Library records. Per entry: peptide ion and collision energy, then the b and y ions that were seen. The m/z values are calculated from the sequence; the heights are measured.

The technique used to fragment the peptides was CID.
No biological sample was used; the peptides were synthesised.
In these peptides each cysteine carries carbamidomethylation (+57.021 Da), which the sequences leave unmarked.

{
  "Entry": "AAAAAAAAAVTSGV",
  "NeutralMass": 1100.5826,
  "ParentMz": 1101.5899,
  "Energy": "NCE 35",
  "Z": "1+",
  "moz": [356.193, 427.230, 498.267, 569.304, 640.341, 739.410, 817.441, 840.457, 927.489, 984.511],
  "y": [1, 7, 9, 23, 38, 100, 2, 53, 19, 47],
  "assignment": ["b5", "b6", "b7", "b8", "b9", "b10", "y10", "b11", "b12", "b13"]
}

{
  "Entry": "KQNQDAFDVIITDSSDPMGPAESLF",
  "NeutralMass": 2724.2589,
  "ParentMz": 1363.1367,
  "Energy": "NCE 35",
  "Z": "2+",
  "moz": [614.289, 663.335, 685.326, 687.357, 720.356, 832.395, 851.397, 947.422, 948.450, 1031.973, 1046.490, 1063.476, 1116.018, 1150.509, 1159.574, 1180.539, 1224.055, 1237.541, 1272.658, 1280.597, 1373.706, 1453.615, 1488.733, 1566.699, 1575.765, 1662.797, 1679.783, 1777.824, 1778.852, 1893.879],
  "y": [5, 12, 4, 1, 20, 10, 2, 16, 100, 2, 34, 10, 2, 6, 79, 7, 8, 15, 88, 14, 9, 42, 24, 34, 7, 10, 14, 61, 66, 2],
  "assignment": ["b5", "y6", "b6", "b12(2+)", "y7", "b7", "y8", "b8", "y9", "b19(2+)", "b9", "y10", "b21(2+)", "y11", "b10", "b22(2+)", "b23(2+)", "y12", "b11", "b24(2+)", "b12", "y14", "b13", "y15", "b14", "b15", "y16", "b16", "y17", "y18"]
}

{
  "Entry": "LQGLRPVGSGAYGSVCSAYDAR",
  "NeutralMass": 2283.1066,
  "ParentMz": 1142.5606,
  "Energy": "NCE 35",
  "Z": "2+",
  "moz": [361.183, 412.255, 524.246, 568.357, 595.283, 624.769, 665.409, 672.357, 682.315, 721.891, 732.315, 760.825, 764.478, 801.906, 810.360, 821.499, 842.346, 845.422, 858.886, 880.941, 908.531, 936.937, 941.415, 962.473, 965.553, 993.479, 1019.986, 1021.989, 1028.447, 1036.590, 1055.505, 1085.468, 1086.019, 1199.653, 1248.531, 1256.675, 1319.568, 1343.707, 1376.590, 1442.775, 1463.622, 1520.643, 1602.806, 1619.712, 1689.838, 1716.765, 1760.875, 1923.938],
  "y": [5, 7, 7, 34, 14, 5, 7, 2, 14, 2, 5, 14, 11, 9, 7, 9, 25, 7, 9, 7, 7, 11, 16, 9, 14, 18, 18, 14, 23, 27, 7, 43, 23, 20, 18, 11, 9, 14, 23, 27, 14, 32, 11, 14, 9, 100, 14, 7],
  "assignment": ["y3", "b4", "y4", "b5", "y5", "y11(2+)", "b6", "b14(2+)", "y6", "b15(2+)", "y14(2+)", "y15(2+)", "b7", "b16(2+)", "y16(2+)", "b8", "y7", "b17(2+)", "y17(2+)", "b18(2+)", "b9", "y18(2+)", "y8", "b19(2+)", "b10", "y19(2+)", "b20(2+)", "y20(2+)", "y9", "b11", "b21(2+)", "y10", "y21(2+)", "b12", "y11", "b13", "y12", "b14", "y13", "b15", "y14", "y15", "b16", "y16", "b17", "y17", "b18", "b19"]
}

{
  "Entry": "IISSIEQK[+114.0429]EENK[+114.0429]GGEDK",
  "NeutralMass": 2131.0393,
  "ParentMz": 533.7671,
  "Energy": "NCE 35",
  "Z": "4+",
  "moz": [227.175, 262.140, 495.728, 505.225, 514.324, 577.943, 606.954, 636.328, 673.659, 681.318, 693.349, 745.348, 809.869, 866.411],
  "y": [4, 1, 1, 3, 2, 3, 3, 100, 9, 2, 1, 2, 2, 1],
  "assignment": ["b2", "y2", "y8(2+)", "y5", "b5", "y13(3+)", "y14(3+)", "b10(2+)", "y16(3+)", "y10(2+)", "b11(2+)", "y11(2+)", "y12(2+)", "y13(2+)"]
}